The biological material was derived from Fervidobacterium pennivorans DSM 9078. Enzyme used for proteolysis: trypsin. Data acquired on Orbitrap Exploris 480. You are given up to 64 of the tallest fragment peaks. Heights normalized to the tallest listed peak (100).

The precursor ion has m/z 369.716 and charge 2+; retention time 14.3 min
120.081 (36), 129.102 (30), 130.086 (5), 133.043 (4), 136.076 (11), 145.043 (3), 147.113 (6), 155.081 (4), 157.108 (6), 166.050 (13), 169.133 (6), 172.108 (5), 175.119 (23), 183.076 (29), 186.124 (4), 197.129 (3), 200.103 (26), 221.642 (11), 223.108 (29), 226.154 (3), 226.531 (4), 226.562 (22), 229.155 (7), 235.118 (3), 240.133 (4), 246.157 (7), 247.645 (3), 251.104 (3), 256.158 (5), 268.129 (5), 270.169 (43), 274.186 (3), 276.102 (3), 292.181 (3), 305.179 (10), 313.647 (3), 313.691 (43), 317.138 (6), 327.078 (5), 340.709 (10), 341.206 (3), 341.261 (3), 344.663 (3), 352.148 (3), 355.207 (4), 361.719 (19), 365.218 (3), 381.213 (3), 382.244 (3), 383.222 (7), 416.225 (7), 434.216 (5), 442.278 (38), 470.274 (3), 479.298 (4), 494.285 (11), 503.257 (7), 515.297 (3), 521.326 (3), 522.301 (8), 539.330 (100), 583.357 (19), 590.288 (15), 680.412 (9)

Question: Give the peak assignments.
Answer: y5 = 539.330, y5^2+ = 270.169, y4 = 442.278, b2-NH3 = 183.076, b2 = 200.103, y1 = 175.119, y4^2+ = 221.642, y5-NH3 = 522.301, y2 = 246.157, y1-H2O = 157.108, a2 = 172.108, int PPVA = 365.218

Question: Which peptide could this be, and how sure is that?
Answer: AQPPVAR - 85%

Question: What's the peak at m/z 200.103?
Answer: m/z 200.103 is labelled b2, which refers to the first 2 residues (AQ), charge 1+.

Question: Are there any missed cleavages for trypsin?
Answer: No, none.

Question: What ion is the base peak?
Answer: The signal at m/z 539.330 is annotated y5: the last 5 residues (PPVAR), charge 1+.